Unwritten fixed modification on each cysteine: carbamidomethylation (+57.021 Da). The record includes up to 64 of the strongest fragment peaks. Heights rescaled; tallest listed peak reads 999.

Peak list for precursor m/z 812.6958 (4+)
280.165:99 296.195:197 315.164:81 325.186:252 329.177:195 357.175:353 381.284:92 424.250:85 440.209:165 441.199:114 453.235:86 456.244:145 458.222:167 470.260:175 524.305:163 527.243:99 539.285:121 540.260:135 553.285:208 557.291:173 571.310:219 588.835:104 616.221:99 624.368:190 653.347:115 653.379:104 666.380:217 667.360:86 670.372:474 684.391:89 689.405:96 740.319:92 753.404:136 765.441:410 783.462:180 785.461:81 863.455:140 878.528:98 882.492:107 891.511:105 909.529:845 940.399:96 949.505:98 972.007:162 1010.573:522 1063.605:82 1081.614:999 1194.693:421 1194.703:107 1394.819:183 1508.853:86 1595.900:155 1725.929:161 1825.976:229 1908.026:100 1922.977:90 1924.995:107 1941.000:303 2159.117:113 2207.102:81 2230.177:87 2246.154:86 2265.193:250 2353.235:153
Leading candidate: VLTINELISPNLDTESNSLLATPARKYFK - fairly confident
Calculated mass: 3246.7500 Da | Error: +1.3 ppm | Explained intensity: 59% | Bond coverage: 13 of 28 | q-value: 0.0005 | Protein match: Protein SRL3 (SRL3, P36167) | Residues: 19-47 | Taxon: Saccharomyces cerevisiae | Order taken from the database: V1-E6, I8-S9, P10-N11, L12-D13, T14-E15, P23-K29
Peaks accounted for:
b3-H2O	296.195
internal-PNL	325.186
internal-INE	357.175
internal-TINE	458.222
internal-INEL	470.260
b5-NH3	524.305
b6-NH3	653.347
b6	670.372
y12-NH3 2+	689.405
b7-H2O	765.441
b7	783.462
b8-H2O	878.528
y7	909.529
y8	1010.573
b10-NH3	1063.605
y9	1081.614
b11	1194.693
y10	1194.703
y12	1394.819
y13	1508.853
y14	1595.900
y16	1825.976
b18-H2O	1922.977
b18	1941.000
y20	2265.193

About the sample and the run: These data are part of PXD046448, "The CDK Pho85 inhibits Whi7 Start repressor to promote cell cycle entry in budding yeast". Source species: Saccharomyces cerevisiae. Sample conditions: genotype: wild type; method: TiO2 phospho enrichment, timsTOF Flex ddaPASEF. The proteins had been digested by trypsin.